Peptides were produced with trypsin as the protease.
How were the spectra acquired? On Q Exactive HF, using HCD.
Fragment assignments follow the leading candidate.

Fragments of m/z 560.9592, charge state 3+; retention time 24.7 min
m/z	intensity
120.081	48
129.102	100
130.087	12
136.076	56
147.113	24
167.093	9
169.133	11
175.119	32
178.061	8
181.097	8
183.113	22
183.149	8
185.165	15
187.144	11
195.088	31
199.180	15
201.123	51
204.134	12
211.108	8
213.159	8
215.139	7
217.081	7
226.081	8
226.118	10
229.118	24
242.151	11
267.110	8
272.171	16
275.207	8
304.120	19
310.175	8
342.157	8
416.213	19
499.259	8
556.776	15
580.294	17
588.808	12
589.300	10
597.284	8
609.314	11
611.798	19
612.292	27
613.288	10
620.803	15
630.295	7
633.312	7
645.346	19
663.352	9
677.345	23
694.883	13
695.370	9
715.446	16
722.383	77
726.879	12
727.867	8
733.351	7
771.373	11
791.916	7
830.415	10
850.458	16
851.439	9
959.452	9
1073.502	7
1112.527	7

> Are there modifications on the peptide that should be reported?
Yes. Modification(s): oxidation on M7.

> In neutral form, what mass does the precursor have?
M = (m/z − 1.00728) × 3 = 1679.856 Da.

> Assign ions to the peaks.
mz,ion
175.12,y1 +R
722.38,y6
499.26,y8²⁺ +M[Oxidation]K
556.78,y9²⁺ +D
620.80,y10²⁺ +Q
677.35,y11²⁺ +L
726.88,y12²⁺ +V
229.12,b2 +EV
611.80,y10-H2O²⁺
612.29,y10-NH3²⁺
645.35,y11-CH4SO²⁺
694.88,y12-CH4SO²⁺
211.11,b2-H2O
310.18,b3-H2O
201.12,a2
136.08,immonium Y

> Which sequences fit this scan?
  EVVLQDM[Oxidation]KPSSYIR (99%)